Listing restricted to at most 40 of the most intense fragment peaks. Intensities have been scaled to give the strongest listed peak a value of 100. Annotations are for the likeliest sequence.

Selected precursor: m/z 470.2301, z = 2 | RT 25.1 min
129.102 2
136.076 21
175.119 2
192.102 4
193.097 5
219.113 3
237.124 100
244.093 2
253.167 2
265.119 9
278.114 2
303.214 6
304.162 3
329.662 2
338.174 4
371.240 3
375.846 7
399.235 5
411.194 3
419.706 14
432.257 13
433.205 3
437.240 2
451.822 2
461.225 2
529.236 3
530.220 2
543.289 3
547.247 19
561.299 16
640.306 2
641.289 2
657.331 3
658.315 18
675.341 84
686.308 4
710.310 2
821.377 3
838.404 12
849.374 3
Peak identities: y2 at 303.214; y3 at 432.257; y4 at 561.299; y5 at 675.341; y5++ at 338.174; y6 at 838.404; y6++ at 419.706; b2 at 265.119; y1-H2O at 129.102; y4-H2O at 543.289; y5-H2O at 657.331; y5-NH3 at 658.315; y5-NH3++ at 329.662; y6-NH3 at 821.377; y6-NH3++ at 411.194; a2 at 237.124; p-H2O++ at 461.225; internal-NE at 244.093; internal-YN at 278.114; internal-NEER at 529.236; imm(Y) at 136.076
Potential peptides: {"TYNEERK": 0.99}
Calculated mass: 938.4458 Da | Matched intensity: 81% | Backbone bonds with an ion: 5 of 6 | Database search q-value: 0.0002 | Order taken from the database: R6-K7

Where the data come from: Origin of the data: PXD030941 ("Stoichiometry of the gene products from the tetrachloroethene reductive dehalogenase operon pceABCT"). The analysed material came from Dehalobacter restrictus. Digestion was done with trypsin. The instrument was Orbitrap Exploris 480, and the fragmentation method was HCD.